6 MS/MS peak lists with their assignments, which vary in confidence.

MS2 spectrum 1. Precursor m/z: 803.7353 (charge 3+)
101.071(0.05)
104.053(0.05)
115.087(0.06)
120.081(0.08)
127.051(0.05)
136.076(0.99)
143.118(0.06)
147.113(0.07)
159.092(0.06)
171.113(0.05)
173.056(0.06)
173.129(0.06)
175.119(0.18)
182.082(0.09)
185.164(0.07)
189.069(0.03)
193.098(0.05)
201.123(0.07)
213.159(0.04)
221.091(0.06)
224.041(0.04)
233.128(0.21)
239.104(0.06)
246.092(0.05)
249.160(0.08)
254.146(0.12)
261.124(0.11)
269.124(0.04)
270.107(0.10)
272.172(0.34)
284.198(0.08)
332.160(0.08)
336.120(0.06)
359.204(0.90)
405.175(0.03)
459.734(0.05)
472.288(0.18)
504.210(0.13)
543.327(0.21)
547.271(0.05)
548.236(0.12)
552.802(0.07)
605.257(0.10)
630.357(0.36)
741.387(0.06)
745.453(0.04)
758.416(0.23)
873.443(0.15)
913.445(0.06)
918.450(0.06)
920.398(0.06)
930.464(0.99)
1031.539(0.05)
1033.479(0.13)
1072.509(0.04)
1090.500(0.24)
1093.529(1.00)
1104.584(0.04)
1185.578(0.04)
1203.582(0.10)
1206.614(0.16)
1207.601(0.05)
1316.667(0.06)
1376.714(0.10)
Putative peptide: GDPYATDSLLGLLYGDQSAISPR (0.99)
Mods: none | Chemical formula: C106H165N27O37 | Calculated monoisotopic mass: 2408.1860 Da
Peak identities:
101.071(0.05) "imm. Q"
104.053(0.05) "?"
115.087(0.06) "?"
120.081(0.08) "?"
127.051(0.05) "?"
136.076(0.99) "imm. Y"
143.118(0.06) "internal-LG-CO"
147.113(0.07) "?"
159.092(0.06) "?"
171.113(0.05) "internal-LG"
173.056(0.06) "b2"
173.129(0.06) "internal-SL-CO"
175.119(0.18) "y1"
182.082(0.09) "?"
185.164(0.07) "?"
189.069(0.03) "?"
193.098(0.05) "internal-YG-CO"
201.123(0.07) "internal-SL"
213.159(0.04) "?"
221.091(0.06) "internal-YG"
224.041(0.04) "?"
233.128(0.21) "internal-PY-CO"
239.104(0.06) "?"
246.092(0.05) "?"
249.160(0.08) "?"
254.146(0.12) "?"
261.124(0.11) "internal-PY"
269.124(0.04) "?"
270.107(0.10) "b3"
272.172(0.34) "y2"
284.198(0.08) "internal-LLG"
332.160(0.08) "internal-PYA"
336.120(0.06) "internal-YGD"
359.204(0.90) "y3"
405.175(0.03) "?"
459.734(0.05) "?"
472.288(0.18) "y4"
504.210(0.13) "b5"
543.327(0.21) "y5"
547.271(0.05) "y10(2+)"
548.236(0.12) "internal-PYATD"
552.802(0.07) "?"
605.257(0.10) "b6"
630.357(0.36) "y6"
741.387(0.06) "y7-NH3"
745.453(0.04) "?"
758.416(0.23) "y7"
873.443(0.15) "y8"
913.445(0.06) "y9-NH3"
918.450(0.06) "?"
920.398(0.06) "b9"
930.464(0.99) "y9"
1031.539(0.05) "?"
1033.479(0.13) "b10"
1072.509(0.04) "?"
1090.500(0.24) "b11"
1093.529(1.00) "y10"
1104.584(0.04) "?"
1185.578(0.04) "b12-H2O"
1203.582(0.10) "b12"
1206.614(0.16) "y11"
1207.601(0.05) "?"
1316.667(0.06) "b13"
1376.714(0.10) "y13"

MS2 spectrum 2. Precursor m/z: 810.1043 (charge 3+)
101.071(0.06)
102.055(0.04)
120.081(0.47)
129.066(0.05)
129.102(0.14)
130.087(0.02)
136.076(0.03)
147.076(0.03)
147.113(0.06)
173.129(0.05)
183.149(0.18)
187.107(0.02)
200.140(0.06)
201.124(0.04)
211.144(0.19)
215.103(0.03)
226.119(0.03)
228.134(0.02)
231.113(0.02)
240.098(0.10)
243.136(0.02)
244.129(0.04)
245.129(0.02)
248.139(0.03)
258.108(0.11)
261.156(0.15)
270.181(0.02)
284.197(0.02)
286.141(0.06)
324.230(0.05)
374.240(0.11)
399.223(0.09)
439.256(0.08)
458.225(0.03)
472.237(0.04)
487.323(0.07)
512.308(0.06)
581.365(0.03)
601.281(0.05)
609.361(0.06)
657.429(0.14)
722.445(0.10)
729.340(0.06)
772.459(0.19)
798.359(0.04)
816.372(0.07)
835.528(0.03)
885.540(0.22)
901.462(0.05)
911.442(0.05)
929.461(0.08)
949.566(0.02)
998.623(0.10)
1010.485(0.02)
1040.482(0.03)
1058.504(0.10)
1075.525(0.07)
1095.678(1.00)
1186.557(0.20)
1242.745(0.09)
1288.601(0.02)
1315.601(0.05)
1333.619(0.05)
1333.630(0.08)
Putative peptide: VDKEEQSIEQFPLIDGLIINK (0.99)
Mods: none | Chemical formula: C109H178N26O36 | Calculated monoisotopic mass: 2427.2897 Da
Peak identities:
101.071(0.06) "imm. Q"
102.055(0.04) "imm. E"
120.081(0.47) "imm. F"
129.066(0.05) "?"
129.102(0.14) "y1-H2O"
130.087(0.02) "y1-NH3"
136.076(0.03) "?"
147.076(0.03) "?"
147.113(0.06) "y1"
173.129(0.05) "internal-SI-CO"
183.149(0.18) "internal-PL-CO"
187.107(0.02) "a2"
200.140(0.06) "internal-IN-CO"
201.124(0.04) "internal-SI"
211.144(0.19) "internal-PL"
215.103(0.03) "b2"
226.119(0.03) "?"
228.134(0.02) "internal-IN"
231.113(0.02) "?"
240.098(0.10) "internal-EQ-H2O"
243.136(0.02) "internal-IE"
244.129(0.04) "y2-NH3"
245.129(0.02) "internal-FP"
248.139(0.03) "?"
258.108(0.11) "internal-EQ"
261.156(0.15) "y2"
270.181(0.02) "?"
284.197(0.02) "internal-GLI"
286.141(0.06) "internal-IDG"
324.230(0.05) "internal-PLI"
374.240(0.11) "y3"
399.223(0.09) "internal-LIDG"
439.256(0.08) "internal-PLID"
458.225(0.03) "internal-EQSI"
472.237(0.04) "b4"
487.323(0.07) "y4"
512.308(0.06) "?"
581.365(0.03) "?"
601.281(0.05) "b5"
609.361(0.06) "internal-PLIDGL"
657.429(0.14) "y6"
722.445(0.10) "?"
729.340(0.06) "b6"
772.459(0.19) "y7"
798.359(0.04) "b7-H2O"
816.372(0.07) "b7"
835.528(0.03) "?"
885.540(0.22) "y8"
901.462(0.05) "a8"
911.442(0.05) "b8-H2O"
929.461(0.08) "b8"
949.566(0.02) "?"
998.623(0.10) "y9"
1010.485(0.02) "?"
1040.482(0.03) "b9-H2O"
1058.504(0.10) "b9"
1075.525(0.07) "?"
1095.678(1.00) "y10"
1186.557(0.20) "b10"
1242.745(0.09) "y11"
1288.601(0.02) "?"
1315.601(0.05) "?"
1333.619(0.05) "?"
1333.630(0.08) "b11"

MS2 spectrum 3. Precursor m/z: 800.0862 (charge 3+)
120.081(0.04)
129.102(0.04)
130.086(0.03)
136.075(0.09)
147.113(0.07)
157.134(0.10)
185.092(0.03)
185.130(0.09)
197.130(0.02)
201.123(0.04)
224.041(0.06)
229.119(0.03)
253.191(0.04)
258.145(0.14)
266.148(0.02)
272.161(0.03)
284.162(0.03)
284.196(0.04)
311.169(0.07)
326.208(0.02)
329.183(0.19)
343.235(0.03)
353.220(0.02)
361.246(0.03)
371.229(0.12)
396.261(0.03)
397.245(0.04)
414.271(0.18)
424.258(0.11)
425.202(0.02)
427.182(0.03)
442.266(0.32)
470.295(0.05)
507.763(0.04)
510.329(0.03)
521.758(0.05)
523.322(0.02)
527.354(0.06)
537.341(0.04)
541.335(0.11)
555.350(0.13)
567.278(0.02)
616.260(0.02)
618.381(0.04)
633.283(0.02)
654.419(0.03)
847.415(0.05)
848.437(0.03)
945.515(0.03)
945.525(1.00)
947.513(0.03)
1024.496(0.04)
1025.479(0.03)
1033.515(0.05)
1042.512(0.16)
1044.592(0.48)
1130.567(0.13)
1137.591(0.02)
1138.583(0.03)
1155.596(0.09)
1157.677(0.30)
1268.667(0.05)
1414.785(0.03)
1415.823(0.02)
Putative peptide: QMALHGIGYAILPSVTLQNEDK (0.90)
Mods: none | Chemical formula: C106H172N28O33S | Calculated monoisotopic mass: 2397.2362 Da
Peak identities:
120.081(0.04) "?"
129.102(0.04) "y1-H2O"
130.086(0.03) "y1-NH3"
136.075(0.09) "imm. Y"
147.113(0.07) "y1"
157.134(0.10) "?"
185.092(0.03) "?"
185.130(0.09) "?"
197.130(0.02) "?"
201.123(0.04) "?"
224.041(0.06) "?"
229.119(0.03) "?"
253.191(0.04) "?"
258.145(0.14) "?"
266.148(0.02) "?"
272.161(0.03) "?"
284.162(0.03) "?"
284.196(0.04) "?"
311.169(0.07) "?"
326.208(0.02) "?"
329.183(0.19) "?"
343.235(0.03) "?"
353.220(0.02) "?"
361.246(0.03) "?"
371.229(0.12) "?"
396.261(0.03) "?"
397.245(0.04) "?"
414.271(0.18) "?"
424.258(0.11) "?"
425.202(0.02) "?"
427.182(0.03) "?"
442.266(0.32) "?"
470.295(0.05) "?"
507.763(0.04) "?"
510.329(0.03) "?"
521.758(0.05) "b10(2+)"
523.322(0.02) "?"
527.354(0.06) "?"
537.341(0.04) "?"
541.335(0.11) "?"
555.350(0.13) "?"
567.278(0.02) "?"
616.260(0.02) "y5-NH3"
618.381(0.04) "?"
633.283(0.02) "y5"
654.419(0.03) "?"
847.415(0.05) "y7"
848.437(0.03) "?"
945.515(0.03) "?"
945.525(1.00) "?"
947.513(0.03) "b18(2+)"
1024.496(0.04) "b10-H2O"
1025.479(0.03) "b10-NH3"
1033.515(0.05) "y9"
1042.512(0.16) "b10"
1044.592(0.48) "?"
1130.567(0.13) "y10"
1137.591(0.02) "b11-H2O"
1138.583(0.03) "?"
1155.596(0.09) "b11"
1157.677(0.30) "?"
1268.667(0.05) "?"
1414.785(0.03) "?"
1415.823(0.02) "?"

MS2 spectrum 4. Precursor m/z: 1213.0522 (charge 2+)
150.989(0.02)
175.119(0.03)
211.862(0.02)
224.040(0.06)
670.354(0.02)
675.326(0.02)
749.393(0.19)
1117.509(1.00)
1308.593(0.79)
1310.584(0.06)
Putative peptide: FWFYEESKEVMKQIMDEW (0.25)
Peak identities:
150.989(0.02) "?"
175.119(0.03) "?"
211.862(0.02) "?"
224.040(0.06) "?"
670.354(0.02) "?"
675.326(0.02) "?"
749.393(0.19) "?"
1117.509(1.00) "b8"
1308.593(0.79) "y10"
1310.584(0.06) "?"

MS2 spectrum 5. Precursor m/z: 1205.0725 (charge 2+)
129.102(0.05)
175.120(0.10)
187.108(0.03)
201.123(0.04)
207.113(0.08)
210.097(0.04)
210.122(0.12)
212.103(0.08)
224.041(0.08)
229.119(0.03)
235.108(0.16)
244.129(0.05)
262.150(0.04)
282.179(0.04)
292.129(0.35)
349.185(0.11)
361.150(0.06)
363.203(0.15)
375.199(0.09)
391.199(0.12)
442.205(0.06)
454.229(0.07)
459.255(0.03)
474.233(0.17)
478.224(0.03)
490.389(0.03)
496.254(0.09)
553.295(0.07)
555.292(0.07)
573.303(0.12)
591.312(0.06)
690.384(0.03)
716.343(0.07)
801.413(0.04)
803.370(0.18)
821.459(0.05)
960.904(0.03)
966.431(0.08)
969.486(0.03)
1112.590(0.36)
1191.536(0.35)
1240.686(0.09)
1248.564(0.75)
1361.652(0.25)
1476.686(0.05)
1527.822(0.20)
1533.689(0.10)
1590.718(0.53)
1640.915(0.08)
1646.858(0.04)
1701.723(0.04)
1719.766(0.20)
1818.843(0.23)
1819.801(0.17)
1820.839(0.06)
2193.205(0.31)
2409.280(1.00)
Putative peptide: SFGVSIVEGGDIGPQYSGYFSSR (0.99)
Mods: none | Chemical formula: C108H157N27O36 | Calculated monoisotopic mass: 2408.1285 Da
Peak identities:
129.102(0.05) "?"
175.120(0.10) "y1"
187.108(0.03) "internal-VS"
201.123(0.04) "internal-SI"
207.113(0.08) "a2"
210.097(0.04) "?"
210.122(0.12) "?"
212.103(0.08) "?"
224.041(0.08) "?"
229.119(0.03) "internal-VE"
235.108(0.16) "b2"
244.129(0.05) "internal-GVS"
262.150(0.04) "y2"
282.179(0.04) "?"
292.129(0.35) "b3"
349.185(0.11) "y3"
361.150(0.06) "?"
363.203(0.15) "a4"
375.199(0.09) "?"
391.199(0.12) "b4"
442.205(0.06) "?"
454.229(0.07) "?"
459.255(0.03) "?"
474.233(0.17) "?"
478.224(0.03) "b5"
490.389(0.03) "?"
496.254(0.09) "y4"
553.295(0.07) "?"
555.292(0.07) "?"
573.303(0.12) "b6-H2O"
591.312(0.06) "b6"
690.384(0.03) "b7"
716.343(0.07) "y6"
801.413(0.04) "b8-H2O"
803.370(0.18) "y7"
821.459(0.05) "?"
960.904(0.03) "?"
966.431(0.08) "y8"
969.486(0.03) "?"
1112.590(0.36) "?"
1191.536(0.35) "y10"
1240.686(0.09) "?"
1248.564(0.75) "y11"
1361.652(0.25) "y12"
1476.686(0.05) "y13"
1527.822(0.20) "?"
1533.689(0.10) "y14"
1590.718(0.53) "y15"
1640.915(0.08) "?"
1646.858(0.04) "?"
1701.723(0.04) "?"
1719.766(0.20) "y16"
1818.843(0.23) "y17"
1819.801(0.17) "?"
1820.839(0.06) "?"
2193.205(0.31) "?"
2409.280(1.00) "?"

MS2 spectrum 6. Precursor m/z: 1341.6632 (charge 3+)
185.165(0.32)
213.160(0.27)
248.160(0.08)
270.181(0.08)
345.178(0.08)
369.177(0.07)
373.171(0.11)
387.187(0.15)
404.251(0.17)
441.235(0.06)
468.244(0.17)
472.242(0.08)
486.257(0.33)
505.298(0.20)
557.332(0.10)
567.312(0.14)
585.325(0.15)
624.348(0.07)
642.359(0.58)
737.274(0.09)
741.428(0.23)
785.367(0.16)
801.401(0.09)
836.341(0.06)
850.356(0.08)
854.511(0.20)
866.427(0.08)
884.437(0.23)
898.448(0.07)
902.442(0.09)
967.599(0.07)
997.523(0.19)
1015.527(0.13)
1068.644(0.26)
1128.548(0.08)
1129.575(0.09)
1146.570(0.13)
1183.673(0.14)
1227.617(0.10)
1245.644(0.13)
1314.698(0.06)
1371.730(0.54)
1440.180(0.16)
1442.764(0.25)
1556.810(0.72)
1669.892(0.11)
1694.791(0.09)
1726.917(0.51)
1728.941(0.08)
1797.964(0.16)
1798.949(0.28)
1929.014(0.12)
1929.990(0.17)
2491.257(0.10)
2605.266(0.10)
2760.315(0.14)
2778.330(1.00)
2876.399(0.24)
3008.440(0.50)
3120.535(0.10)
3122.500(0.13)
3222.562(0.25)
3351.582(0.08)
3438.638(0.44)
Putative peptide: VLGTDVSETLMVGDNYATDIMAGINAGMDTLLVHTGVTK (0.99)
Mods: none | Chemical formula: C172H284N44O60S3 | Calculated monoisotopic mass: 4021.9687 Da
Peak identities:
185.165(0.32) "a2"
213.160(0.27) "b2"
248.160(0.08) "y2"
270.181(0.08) "b3"
345.178(0.08) "?"
369.177(0.07) "?"
373.171(0.11) "internal-GTDV"
387.187(0.15) "internal-LGTD"
404.251(0.17) "y4"
441.235(0.06) "?"
468.244(0.17) "b5-H2O"
472.242(0.08) "?"
486.257(0.33) "b5"
505.298(0.20) "y5"
557.332(0.10) "a6"
567.312(0.14) "b6-H2O"
585.325(0.15) "b6"
624.348(0.07) "y6-H2O"
642.359(0.58) "y6"
737.274(0.09) "?"
741.428(0.23) "y7"
785.367(0.16) "?"
801.401(0.09) "b8"
836.341(0.06) "?"
850.356(0.08) "?"
854.511(0.20) "y8"
866.427(0.08) "?"
884.437(0.23) "b9-H2O"
898.448(0.07) "?"
902.442(0.09) "b9"
967.599(0.07) "y9"
997.523(0.19) "b10-H2O"
1015.527(0.13) "b10"
1068.644(0.26) "y10"
1128.548(0.08) "b11-H2O"
1129.575(0.09) "y22(2+)"
1146.570(0.13) "b11"
1183.673(0.14) "y11"
1227.617(0.10) "b12-H2O"
1245.644(0.13) "b12"
1314.698(0.06) "y12"
1371.730(0.54) "y13"
1440.180(0.16) "?"
1442.764(0.25) "y14"
1556.810(0.72) "y15"
1669.892(0.11) "y16"
1694.791(0.09) "b16"
1726.917(0.51) "y17"
1728.941(0.08) "?"
1797.964(0.16) "y18"
1798.949(0.28) "?"
1929.014(0.12) "y19"
1929.990(0.17) "?"
2491.257(0.10) "?"
2605.266(0.10) "?"
2760.315(0.14) "y27-H2O"
2778.330(1.00) "y27"
2876.399(0.24) "?"
3008.440(0.50) "y29"
3120.535(0.10) "?"
3122.500(0.13) "?"
3222.562(0.25) "y31"
3351.582(0.08) "y32"
3438.638(0.44) "y33"

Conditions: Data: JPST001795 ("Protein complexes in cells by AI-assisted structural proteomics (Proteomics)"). The sample originates from Bacillus subtilis subsp. subtilis str. 168. Peptides were generated by digestion with trypsin. Measured on Q Exactive.